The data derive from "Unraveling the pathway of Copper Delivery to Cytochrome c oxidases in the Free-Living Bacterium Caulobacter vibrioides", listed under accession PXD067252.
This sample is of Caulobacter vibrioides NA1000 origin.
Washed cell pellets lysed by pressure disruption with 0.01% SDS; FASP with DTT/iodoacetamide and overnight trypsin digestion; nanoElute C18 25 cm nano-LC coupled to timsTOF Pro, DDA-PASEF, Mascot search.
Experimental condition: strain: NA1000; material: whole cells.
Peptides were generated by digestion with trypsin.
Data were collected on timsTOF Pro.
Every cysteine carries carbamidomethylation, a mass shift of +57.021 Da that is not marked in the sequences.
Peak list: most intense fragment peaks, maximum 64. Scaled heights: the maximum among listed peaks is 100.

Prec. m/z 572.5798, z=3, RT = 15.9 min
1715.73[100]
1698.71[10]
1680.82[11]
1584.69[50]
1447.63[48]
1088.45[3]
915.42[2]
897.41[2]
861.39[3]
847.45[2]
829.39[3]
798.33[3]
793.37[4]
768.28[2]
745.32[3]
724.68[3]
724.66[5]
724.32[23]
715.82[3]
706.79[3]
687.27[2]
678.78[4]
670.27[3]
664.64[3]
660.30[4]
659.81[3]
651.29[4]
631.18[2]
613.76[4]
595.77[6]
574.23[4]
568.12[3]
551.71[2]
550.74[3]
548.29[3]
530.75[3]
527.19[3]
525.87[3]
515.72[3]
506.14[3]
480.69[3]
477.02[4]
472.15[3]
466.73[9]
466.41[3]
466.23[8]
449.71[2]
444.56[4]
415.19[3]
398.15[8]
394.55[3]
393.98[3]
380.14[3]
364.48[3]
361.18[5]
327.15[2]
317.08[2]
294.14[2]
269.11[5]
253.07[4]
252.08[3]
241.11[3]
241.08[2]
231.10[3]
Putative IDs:
* MHEEEEIRGEDADR 99%
Modifications: none; Formula: C67H106N22O29S; Monoisotopic mass: 1714.7217 Da; Precursor mass error: -2.4 ppm; Intensity explained: 63%; From protein: GntR-family transcriptional regulator (CCNA_02904, A0A0H3CAZ4); Protein positions: 126-139; Species: Caulobacter vibrioides; Measured neutral mass: 1714.718 Da
Annotated peaks:
361.18: y(3)
466.23: y(8)^2
530.75: y(9)^2
1447.63: y(12)
724.32: y(12)^2
1584.69: y(13)
269.11: b(2)
398.15: b(3)
527.19: b(4)
651.29: y(11)-NH3^2
715.82: y(12)-NH3^2
380.14: b(3)-H2O
241.11: a(2)
1715.73: p
466.73: y(8)^2 M+1